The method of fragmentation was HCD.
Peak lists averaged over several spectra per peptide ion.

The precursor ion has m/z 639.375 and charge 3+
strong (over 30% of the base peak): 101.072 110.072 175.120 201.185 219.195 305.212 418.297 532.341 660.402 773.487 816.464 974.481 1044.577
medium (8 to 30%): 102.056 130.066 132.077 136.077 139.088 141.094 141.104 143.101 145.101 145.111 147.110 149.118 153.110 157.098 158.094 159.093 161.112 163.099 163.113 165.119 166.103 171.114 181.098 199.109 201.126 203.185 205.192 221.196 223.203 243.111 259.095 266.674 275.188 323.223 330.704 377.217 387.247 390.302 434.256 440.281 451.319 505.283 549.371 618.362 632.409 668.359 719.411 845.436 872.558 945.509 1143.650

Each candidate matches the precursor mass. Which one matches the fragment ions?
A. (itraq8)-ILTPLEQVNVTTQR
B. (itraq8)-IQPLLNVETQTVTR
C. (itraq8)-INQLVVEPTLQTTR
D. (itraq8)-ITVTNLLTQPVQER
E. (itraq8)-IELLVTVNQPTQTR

C, i.e. (itraq8)-INQLVVEPTLQTTR. Matched b and y ion counts: 5 for A, 2 for B, 13 for C, 2 for D and 8 for E.

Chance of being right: 99%
Marked peaks: 660.402 (b3); 816.464 (y7); 418.297 (b1); 175.120 (y1); 773.487 (b4); 1044.577 (y9); 305.212 (whole tag); 532.341 (b2); 101.072 (immonium Q); 945.509 (y8); 872.558 (b5); 102.056 (immonium E); 158.094 (y1-17); 1143.650 (y10); 719.411 (y6); 618.362 (y5); 632.409 (a3); 377.217 (y3); 390.302 (a1)